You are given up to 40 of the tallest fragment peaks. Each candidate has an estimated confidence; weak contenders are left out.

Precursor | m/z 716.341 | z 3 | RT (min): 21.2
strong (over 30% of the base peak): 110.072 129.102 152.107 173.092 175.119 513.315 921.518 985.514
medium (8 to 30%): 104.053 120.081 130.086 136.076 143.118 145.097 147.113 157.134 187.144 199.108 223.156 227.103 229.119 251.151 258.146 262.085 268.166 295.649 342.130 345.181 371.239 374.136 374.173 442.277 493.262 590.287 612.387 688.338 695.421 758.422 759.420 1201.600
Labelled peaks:
175.119 → y1
371.239 → y2
442.277 → y3
513.315 → y4
612.387 → y5
759.420 → y6
985.514 → y8
493.262 → y8++
173.092 → b2
695.421 → y6-CH4SO
921.518 → y8-CH4SO
268.166 → b3-H2O
145.097 → a2
374.136 → int(PEM[Oxidation])
104.053 → imm. M
Proposed peptide: ATIDGLENM[Oxidation]NSPEM[Oxidation]VAAK[Crotonyl]R - fairly high
Mods: oxidation on M9, oxidation on M14 and crotonylation on K18
Intensity explained: 42%
Source protein: Small ribosomal subunit protein uS5 (rpsE, P0A7W3)
Residues: 139-157
Protein's organism: Escherichia coli
Order not fixed by the main ion series: A1-T2, I3-S11, P12-E13

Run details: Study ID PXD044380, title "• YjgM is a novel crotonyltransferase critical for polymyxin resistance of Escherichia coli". The sample originates from Escherichia coli. Conditions of this sample: material: whole-cell protein; genotype: wild type; extract: crotonyl-lysine peptide enrichment. The enzyme used for digestion was trypsin. MS instrument: Q Exactive | fragmentation: HCD.